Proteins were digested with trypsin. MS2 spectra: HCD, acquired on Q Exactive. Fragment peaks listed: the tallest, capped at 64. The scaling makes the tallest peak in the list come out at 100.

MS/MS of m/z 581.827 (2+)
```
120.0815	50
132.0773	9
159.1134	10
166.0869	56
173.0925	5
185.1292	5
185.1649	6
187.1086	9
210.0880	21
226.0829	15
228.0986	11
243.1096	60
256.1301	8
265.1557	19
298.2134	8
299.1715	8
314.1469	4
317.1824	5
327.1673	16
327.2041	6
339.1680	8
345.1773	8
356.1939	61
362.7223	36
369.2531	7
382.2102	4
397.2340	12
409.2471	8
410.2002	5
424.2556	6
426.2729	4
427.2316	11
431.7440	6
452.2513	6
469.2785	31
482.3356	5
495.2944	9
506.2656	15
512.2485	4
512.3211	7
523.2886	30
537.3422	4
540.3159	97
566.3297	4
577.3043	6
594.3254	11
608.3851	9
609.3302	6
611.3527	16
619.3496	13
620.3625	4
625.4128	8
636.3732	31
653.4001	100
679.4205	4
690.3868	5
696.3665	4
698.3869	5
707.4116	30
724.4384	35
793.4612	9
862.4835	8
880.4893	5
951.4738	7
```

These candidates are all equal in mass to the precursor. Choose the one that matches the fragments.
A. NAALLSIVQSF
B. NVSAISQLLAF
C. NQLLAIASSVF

Select C (NQLLAIASSVF). Matched b and y ions per candidate: 2 for A, 1 for B and 8 for C.

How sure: very high, 99%
Fragment annotation: 120.0815: F immonium | 159.1134: internal-SV-CO | 166.0869: y1 | 185.1292: internal-LA | 187.1086: internal-SV | 226.0829: b2-NH3 | 243.1096: b2 | 265.1557: y2 | 298.2134: internal-LLA | 339.1680: b3-NH3 | 345.1773: internal-ASSV | 356.1939: b3 | 369.2531: internal-LAIA | 426.2729: internal-QLLA | 452.2513: b4-NH3 | 469.2785: b4 | 512.3211: a5 | 523.2886: b5-NH3 | 540.3159: b5 | 636.3732: b6-NH3 | 653.4001: b6 | 707.4116: b7-NH3 | 724.4384: b7 | 793.4612: b8-H2O | 880.4893: b9-H2O